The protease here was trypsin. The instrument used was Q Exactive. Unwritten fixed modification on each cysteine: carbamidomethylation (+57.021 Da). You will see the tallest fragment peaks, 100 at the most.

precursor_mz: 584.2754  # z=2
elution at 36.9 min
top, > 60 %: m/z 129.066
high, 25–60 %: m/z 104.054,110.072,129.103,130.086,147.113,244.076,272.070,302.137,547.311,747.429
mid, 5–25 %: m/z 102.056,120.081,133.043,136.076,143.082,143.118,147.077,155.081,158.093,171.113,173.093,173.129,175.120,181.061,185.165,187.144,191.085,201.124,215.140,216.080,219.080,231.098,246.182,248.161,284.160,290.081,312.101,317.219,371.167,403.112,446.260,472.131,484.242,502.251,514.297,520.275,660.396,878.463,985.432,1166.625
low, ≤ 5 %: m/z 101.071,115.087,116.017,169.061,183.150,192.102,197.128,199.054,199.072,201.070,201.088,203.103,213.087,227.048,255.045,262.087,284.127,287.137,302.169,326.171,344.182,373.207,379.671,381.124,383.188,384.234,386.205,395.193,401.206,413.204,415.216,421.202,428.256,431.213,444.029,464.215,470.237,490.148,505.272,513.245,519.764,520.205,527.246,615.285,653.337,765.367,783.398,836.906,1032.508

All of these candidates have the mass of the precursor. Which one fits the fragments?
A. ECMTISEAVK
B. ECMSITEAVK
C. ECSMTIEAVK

B, that is, ECMSITEAVK. Match counts for b and y ions: 7 for A, 9 for B and 7 for C.

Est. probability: 0.99
Interpreted peaks: 102.056 (a1) | 104.054 (Imm-M) | 129.103 (y1-H2O) | 130.086 (y1-NH3) | 133.043 (Imm-C(cam)) | 147.113 (y1) | 246.182 (y2) | 262.087 (a2) | 272.070 (b2-H2O) | 284.127 (int. TEA-H2O) | 290.081 (b2) | 302.137 (int. TEA) | 317.219 (y3) | 326.171 (int. ITE-H2O) | 344.182 (int. ITE) | 401.206 (int. TEAV) | 403.112 (b3-H2O) | 428.256 (y4-H2O) | 431.213 (int. SITE) | 446.260 (y4) | 490.148 (b4-H2O) | 547.311 (y5) | 660.396 (y6) | 747.429 (y7) | 878.463 (y8)